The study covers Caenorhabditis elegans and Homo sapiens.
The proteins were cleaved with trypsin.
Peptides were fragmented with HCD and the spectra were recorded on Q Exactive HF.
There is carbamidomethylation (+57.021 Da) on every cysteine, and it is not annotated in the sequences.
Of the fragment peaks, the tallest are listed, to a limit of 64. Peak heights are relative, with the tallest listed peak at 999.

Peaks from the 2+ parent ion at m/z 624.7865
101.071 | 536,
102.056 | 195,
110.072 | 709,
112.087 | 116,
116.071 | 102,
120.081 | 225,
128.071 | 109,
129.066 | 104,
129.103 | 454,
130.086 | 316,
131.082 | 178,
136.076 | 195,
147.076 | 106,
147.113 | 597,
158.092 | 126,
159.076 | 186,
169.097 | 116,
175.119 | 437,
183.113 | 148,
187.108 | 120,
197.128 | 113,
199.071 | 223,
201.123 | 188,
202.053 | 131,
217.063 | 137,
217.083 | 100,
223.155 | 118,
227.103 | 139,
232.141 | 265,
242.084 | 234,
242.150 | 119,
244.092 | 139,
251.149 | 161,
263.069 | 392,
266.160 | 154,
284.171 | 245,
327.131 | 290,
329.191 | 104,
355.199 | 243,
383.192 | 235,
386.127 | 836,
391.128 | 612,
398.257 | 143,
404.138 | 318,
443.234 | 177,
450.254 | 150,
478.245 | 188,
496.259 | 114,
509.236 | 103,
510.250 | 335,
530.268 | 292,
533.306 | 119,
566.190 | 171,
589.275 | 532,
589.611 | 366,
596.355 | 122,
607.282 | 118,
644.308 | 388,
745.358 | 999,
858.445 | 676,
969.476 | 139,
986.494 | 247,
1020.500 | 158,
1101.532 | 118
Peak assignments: y1+ 175.119, y3+ 329.191, y5+ 443.234, y6+ 530.268, y7+ 644.308, y8+ 745.358, y9+ 858.445, y10+ 986.494, y11+ 1101.532, b2+ 263.069, b3+ 391.128, y1-NH3+ 158.092, y10-NH3+ 969.476, b2-CH4SO+ 199.071, b3-CH4SO+ 327.131, immonium Q 101.071, immonium R-NH3 112.087
Plausible peptides:
* M(+15.99)DQLTNSGGGPR (secure)
Modifications: oxidation on M1
Chemical formula: C48H81N17O20S
Precursor mass error: +1.6 ppm
Intensity explained: 36%
Bond coverage: 9 of 11
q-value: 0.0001
Source protein: Nuclear RNAi defective-3 protein (nrde-3, Q21691)
Residues: 341-352
Measured neutral mass: 1247.558 Da